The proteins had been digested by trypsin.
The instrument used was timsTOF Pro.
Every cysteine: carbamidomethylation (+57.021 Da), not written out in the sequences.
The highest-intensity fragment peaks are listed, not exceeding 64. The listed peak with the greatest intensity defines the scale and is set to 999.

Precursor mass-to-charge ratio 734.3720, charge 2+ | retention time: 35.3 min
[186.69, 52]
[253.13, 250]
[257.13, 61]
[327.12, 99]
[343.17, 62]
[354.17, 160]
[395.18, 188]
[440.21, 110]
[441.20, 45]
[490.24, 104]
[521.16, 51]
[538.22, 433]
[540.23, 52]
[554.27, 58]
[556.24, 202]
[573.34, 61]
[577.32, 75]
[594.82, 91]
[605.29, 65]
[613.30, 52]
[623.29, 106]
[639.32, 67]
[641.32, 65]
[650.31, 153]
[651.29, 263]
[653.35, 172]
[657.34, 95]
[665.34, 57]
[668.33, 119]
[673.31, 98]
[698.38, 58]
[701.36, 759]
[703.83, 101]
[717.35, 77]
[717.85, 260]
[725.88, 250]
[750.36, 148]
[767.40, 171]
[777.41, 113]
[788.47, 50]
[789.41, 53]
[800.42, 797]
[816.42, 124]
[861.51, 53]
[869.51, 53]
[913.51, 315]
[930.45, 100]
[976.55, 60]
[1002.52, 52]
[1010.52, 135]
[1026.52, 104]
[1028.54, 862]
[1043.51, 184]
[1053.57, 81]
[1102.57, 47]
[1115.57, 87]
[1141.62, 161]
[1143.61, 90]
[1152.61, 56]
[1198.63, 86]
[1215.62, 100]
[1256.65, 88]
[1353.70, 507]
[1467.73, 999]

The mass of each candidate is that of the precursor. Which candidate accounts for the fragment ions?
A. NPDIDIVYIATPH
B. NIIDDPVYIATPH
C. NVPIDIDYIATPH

A = NPDIDIVYIATPH. b and y ions with a match: 15 for A, 9 for B and 7 for C.

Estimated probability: 0.99
Explained peaks: 253.13 = y2 | 327.12 = b3 | 354.17 = y3 | 440.21 = b4 | 441.20 = PDID internal | 538.22 = b5-NH3 | 650.31 = b6-H2O | 651.29 = b6-NH3 | 653.35 = PDIDIV internal | 668.33 = b6 | 701.36 = y6 | 725.88 = p-NH3^2 | 750.36 = b7-NH3 | 767.40 = b7 | 800.42 = y7 | 913.51 = y8 | 930.45 = b8 | 1010.52 = y9-H2O | 1026.52 = b9-NH3 | 1028.54 = y9 | 1141.62 = y10 | 1215.62 = b11 | 1256.65 = y11 | 1353.70 = y12 | 1467.73 = p